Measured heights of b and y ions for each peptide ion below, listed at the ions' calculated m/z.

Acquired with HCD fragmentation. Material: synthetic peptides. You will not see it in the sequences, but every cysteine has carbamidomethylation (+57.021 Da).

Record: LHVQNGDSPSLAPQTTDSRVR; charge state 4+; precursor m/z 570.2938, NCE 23
	251.150: 8 <b2>
	259.164: 4 <y4++>
	296.664: 1 <b5++>
	325.174: 2 <b6++>
	350.219: 5 <b3>
	353.856: 9 <y9+++>
	377.535: 3 <y10+++>
	382.688: 9 <b7++>
	426.204: 20 <b8++>
	474.730: 2 <b9++>
	476.592: 100 <y13+++>
	478.277: 7 <b4>
	505.602: 18 <y14+++>
	517.320: 2 <y4>
	518.246: 3 <b10++>
	530.281: 75 <y9++>
	565.799: 100 <y10++>
	574.788: 2 <b11++>
	592.320: 5 <b5>
	610.307: 4 <b12++>
	622.341: 28 <y11++>
	649.342: 4 <b6>
	665.857: 43 <y12++>
	714.384: 83 <y13++>
	757.900: 14 <y14++>
	764.369: 20 <b7>
	815.413: 4 <y15++>
	851.401: 25 <b8>
	1035.485: 2 <b10>

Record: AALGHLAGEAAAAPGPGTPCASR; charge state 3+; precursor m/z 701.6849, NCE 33
	143.081: 4 <b2>
	175.119: 3 <y1>
	262.151: 1 <y2>
	295.639: 5 <y5++>
	333.188: 1 <y3>
	410.719: 10 <b9++>
	423.200: 25 <y8++>
	446.238: 28 <b10++>
	450.246: 9 <b5>
	451.711: 7 <y9++>
	481.756: 14 <b11++>
	493.219: 2 <y4>
	500.237: 41 <y10++>
	535.756: 5 <y11++>
	563.330: 13 <b6>
	590.271: 43 <y5>
	634.367: 12 <b7>
	678.357: 3 <b16++>
	691.319: 5 <y6>
	748.341: 12 <y7>
	820.431: 25 <b9>
	845.393: 30 <y8>
	891.468: 39 <b10>
	902.415: 35 <y9>
	962.505: 32 <b11>
	999.468: 100 <y10>
	1033.542: 20 <b12>
	1070.505: 5 <y11>
	1104.580: 15 <b13>
	1141.542: 1 <y12>

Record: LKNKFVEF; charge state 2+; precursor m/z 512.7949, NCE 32
	166.086: 100 <y1>
	242.186: 22 <b2>
	295.129: 17 <y2>
	316.200: 6 <b5++>
	356.229: 10 <b3>
	365.734: 12 <b6++>
	394.197: 3 <y3>
	430.255: 26 <b7++>
	456.253: 59 <y7++>
	484.324: 14 <b4>
	541.266: 7 <y4>
	631.393: 15 <b5>
	669.361: 14 <y5>
	730.461: 40 <b6>
	783.404: 87 <y6>
	859.504: 28 <b7>
	911.499: 30 <y7>

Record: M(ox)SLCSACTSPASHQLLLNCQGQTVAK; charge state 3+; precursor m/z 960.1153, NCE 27
	147.113: 8 <y1>
	218.150: 19 <y2>
	235.075: 100 <b2>
	317.218: 8 <y3>
	348.159: 100 <b3>
	418.266: 21 <y4>
	508.189: 25 <b4>
	603.346: 17 <y6>
	666.259: 8 <b6>
	731.405: 13 <y7>
	805.428: 19 <y14++>
	880.892: 8 <b16++>
	891.435: 17 <y8>
	932.989: 75 <y17++>
	976.505: 37 <y18++>
	1005.478: 56 <y9>
	1027.028: 21 <y19++>
	1107.044: 73 <y20++>
	1118.562: 58 <y10>
	1142.562: 46 <y21++>
	1186.078: 92 <y22++>
	1231.646: 38 <y11>
	1266.094: 67 <y23++>
	1322.636: 15 <y24++>
	1344.730: 23 <y12>
	1472.789: 12 <y13>

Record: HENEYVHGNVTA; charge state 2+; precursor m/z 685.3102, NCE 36
	191.103: 17 <y2>
	267.109: 64 <b2>
	381.152: 8 <b3>
	455.196: 44 <b7++>
	483.707: 55 <b8++>
	510.194: 29 <b4>
	540.728: 100 <b9++>
	590.263: 8 <b10++>
	598.294: 18 <y6>
	673.258: 50 <b5>
	772.326: 98 <b6>
	909.385: 9 <b7>

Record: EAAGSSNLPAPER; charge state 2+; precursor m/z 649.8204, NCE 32
	175.119: 5 <y1>
	201.087: 11 <b2>
	272.124: 3 <b3>
	401.214: 18 <y3>
	472.251: 7 <y4>
	569.304: 100 <y5>
	682.388: 13 <y6>
	730.337: 3 <b8>
	796.431: 13 <y7>
	883.463: 22 <y8>
	970.495: 12 <y9>
	1027.517: 26 <y10>
	1098.554: 18 <y11>

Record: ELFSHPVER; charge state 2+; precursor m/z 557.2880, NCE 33
	175.119: 28 <y1>
	243.134: 20 <b2>
	304.162: 2 <y2>
	319.174: 19 <y5++>
	362.690: 11 <y6++>
	390.202: 3 <b3>
	403.230: 3 <y3>
	436.225: 19 <y7++>
	492.767: 6 <y8++>
	500.283: 100 <y4>
	614.293: 2 <b5>
	637.342: 26 <y5>
	724.374: 40 <y6>
	871.442: 40 <y7>

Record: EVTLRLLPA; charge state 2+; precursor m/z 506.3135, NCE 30
	187.108: 100 <y2>
	229.118: 5 <b2>
	300.192: 2 <y3>
	569.377: 4 <y5>
	599.351: 4 <b5>
	682.461: 4 <y6>
	712.435: 9 <b6>
	783.509: 32 <y7>
	825.519: 48 <b7>

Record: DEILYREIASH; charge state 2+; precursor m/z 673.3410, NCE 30
	156.077: 100 <y1>
	243.109: 54 <y2>
	245.077: 41 <b2>
	314.146: 20 <y3>
	358.161: 24 <b3>
	427.230: 3 <y4>
	438.222: 3 <y7++>
	460.230: 2 <b7++>
	471.245: 5 <b4>
	494.764: 10 <y8++>
	551.306: 23 <y9++>
	552.290: 4 <b9++>
	556.273: 4 <y5>
	615.828: 13 <y10++>
	712.374: 7 <y6>
	790.409: 4 <b6>
	875.437: 22 <y7>
	919.452: 12 <b7>
	988.521: 23 <y8>
	1032.536: 16 <b8>
	1101.605: 5 <y9>
	1103.573: 35 <b9>
	1190.605: 47 <b10>

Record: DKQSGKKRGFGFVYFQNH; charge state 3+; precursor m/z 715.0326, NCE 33
	156.077: 100 <y1>
	244.129: 18 <b2>
	270.120: 26 <y2>
	372.188: 15 <b3>
	398.178: 5 <y3>
	459.220: 3 <b4>
	545.247: 8 <y4>
	566.815: 2 <b10++>
	595.325: 2 <b11++>
	644.336: 2 <b6>
	668.860: 6 <b12++>
	686.333: 2 <y11++>
	708.310: 7 <y5>
	718.394: 11 <b13++>
	750.381: 3 <y12++>
	799.926: 11 <b14++>
	842.939: 5 <y14++>
	873.460: 11 <b15++>
	886.455: 13 <y15++>
	937.489: 11 <b16++>
	950.484: 5 <y16++>
	994.510: 8 <b17++>